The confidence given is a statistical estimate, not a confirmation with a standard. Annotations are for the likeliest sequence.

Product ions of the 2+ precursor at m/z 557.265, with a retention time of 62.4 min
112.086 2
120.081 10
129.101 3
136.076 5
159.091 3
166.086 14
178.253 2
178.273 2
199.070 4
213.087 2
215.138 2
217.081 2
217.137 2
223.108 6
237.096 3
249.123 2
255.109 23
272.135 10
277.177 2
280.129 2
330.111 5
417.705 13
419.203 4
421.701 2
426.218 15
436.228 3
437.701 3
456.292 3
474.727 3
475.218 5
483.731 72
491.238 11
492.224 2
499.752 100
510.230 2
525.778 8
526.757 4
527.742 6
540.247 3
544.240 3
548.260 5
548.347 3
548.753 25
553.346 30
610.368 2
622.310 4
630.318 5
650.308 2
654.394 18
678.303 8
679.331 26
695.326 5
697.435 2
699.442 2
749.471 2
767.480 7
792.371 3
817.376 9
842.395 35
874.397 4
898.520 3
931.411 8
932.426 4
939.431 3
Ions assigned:
112.086 → R-NH3 immonium
120.081 → F immonium
136.076 → Y immonium
159.091 → W immonium
166.086 → y1
223.108 → y2
255.109 → b2-NH3
272.135 → b2
280.129 → y3
417.705 → b6++
419.203 → y4-NH3
421.701 → y7++
436.228 → y4
437.701 → b7-NH3++
474.727 → b8++
491.238 → y8-NH3++
492.224 → b4
499.752 → y8++
548.260 → precursor-H2O++
548.753 → precursor-NH3++
622.310 → y5
650.308 → a5
678.303 → b5
679.331 → y6
817.376 → b6-NH3
842.395 → y7
874.397 → b7-NH3
931.411 → b8-NH3
Top hit: DRYGWRGGF
Match confidence: 0.99
Other contenders: -
Matched intensity: 59%
Backbone bonds with an ion: 8 of 8
Protein: Monocarboxylate transporter 4 (SLC16A3, O15427)
Organism: Homo sapiens
Stretches of unproven order: none

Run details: Source species: Homo sapiens. Conditions of this sample: clinical group: acute myeloid leukemia; extract: HLA-bound peptides (immunoprecipitation). Peptides analyzed as is, no protease digest. Tandem mass spectra were obtained by HCD.